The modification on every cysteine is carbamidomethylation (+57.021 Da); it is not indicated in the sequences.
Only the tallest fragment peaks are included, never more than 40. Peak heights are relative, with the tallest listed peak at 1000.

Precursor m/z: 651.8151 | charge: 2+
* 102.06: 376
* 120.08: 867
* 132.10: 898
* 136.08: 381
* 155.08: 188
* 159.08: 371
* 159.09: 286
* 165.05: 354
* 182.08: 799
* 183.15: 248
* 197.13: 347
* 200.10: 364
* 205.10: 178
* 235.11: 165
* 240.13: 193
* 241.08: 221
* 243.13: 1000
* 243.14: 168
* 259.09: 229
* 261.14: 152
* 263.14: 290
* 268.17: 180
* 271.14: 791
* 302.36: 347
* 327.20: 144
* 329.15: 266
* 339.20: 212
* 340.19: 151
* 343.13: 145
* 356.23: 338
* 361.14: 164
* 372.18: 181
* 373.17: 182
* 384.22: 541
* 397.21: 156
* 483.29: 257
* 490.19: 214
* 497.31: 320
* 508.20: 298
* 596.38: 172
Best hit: ASVDWSGPIEEL
Conf.: 80%
Lower-ranked matches: anything else (prob. 20%)
Ion assignments: 102.06 imm(E), 132.10 y1, 159.08 b2, 159.09 imm(W), 240.13 b3-H2O, 243.13 y2-H2O, 261.14 y2, 268.17 int. GPI, 340.19 int. PIE, 372.18 y3-H2O, 373.17 b4, 397.21 int. GPIE

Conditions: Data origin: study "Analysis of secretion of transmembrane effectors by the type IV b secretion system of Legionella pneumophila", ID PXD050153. In terms of species, the sample is from Legionella pneumophila. Protease used: trypsin. Instrument and fragmentation method: Q Exactive, HCD.